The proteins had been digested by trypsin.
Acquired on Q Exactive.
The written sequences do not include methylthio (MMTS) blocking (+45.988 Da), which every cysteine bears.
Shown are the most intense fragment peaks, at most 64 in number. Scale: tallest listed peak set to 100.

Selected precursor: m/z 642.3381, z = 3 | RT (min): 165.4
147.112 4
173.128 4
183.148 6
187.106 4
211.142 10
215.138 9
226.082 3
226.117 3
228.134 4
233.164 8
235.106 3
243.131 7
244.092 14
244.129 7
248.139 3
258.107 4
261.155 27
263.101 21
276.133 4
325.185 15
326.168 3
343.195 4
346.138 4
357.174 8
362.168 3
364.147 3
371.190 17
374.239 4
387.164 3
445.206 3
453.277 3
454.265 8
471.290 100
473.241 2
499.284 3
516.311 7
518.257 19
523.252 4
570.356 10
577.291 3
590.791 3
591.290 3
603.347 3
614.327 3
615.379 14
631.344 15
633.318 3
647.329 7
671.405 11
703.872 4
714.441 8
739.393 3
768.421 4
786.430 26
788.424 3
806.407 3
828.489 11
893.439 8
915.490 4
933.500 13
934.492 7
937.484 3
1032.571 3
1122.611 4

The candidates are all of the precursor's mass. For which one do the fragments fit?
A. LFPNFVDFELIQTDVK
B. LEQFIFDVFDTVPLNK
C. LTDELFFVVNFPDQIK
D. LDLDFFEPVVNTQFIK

B, i.e. LEQFIFDVFDTVPLNK. In terms of matched b and y ions, the counts are 2 for A, 14 for B, 2 for C and 1 for D.

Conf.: firm, 99%
Fragment matches:
- y1, 147.112
- y2, 261.155
- y3, 374.239
- y4, 471.290
- y5, 570.356
- y6, 671.405
- y7, 786.430
- y8, 933.500
- y9, 1032.571
- b2, 243.131
- b3, 371.190
- b4, 518.257
- b5, 631.344
- b7, 893.439
- y2-17, 244.129
- y4-18, 453.277
- y4-17, 454.265
- y7-18, 768.421
- y8-18, 915.490
- a2, 215.138
- a3, 343.195
- a5, 603.347
- internal PL-28, 183.148
- internal PL, 211.142
- internal LN, 228.134
- internal FD-28, 235.106
- internal QF-28, 248.139
- internal EQ, 258.107
- internal FD, 263.101
- internal QF, 276.133
- internal PLN, 325.185
- internal FDT-18, 346.138
- internal FDV, 362.168
- internal FDT, 364.147
- internal FIFD, 523.252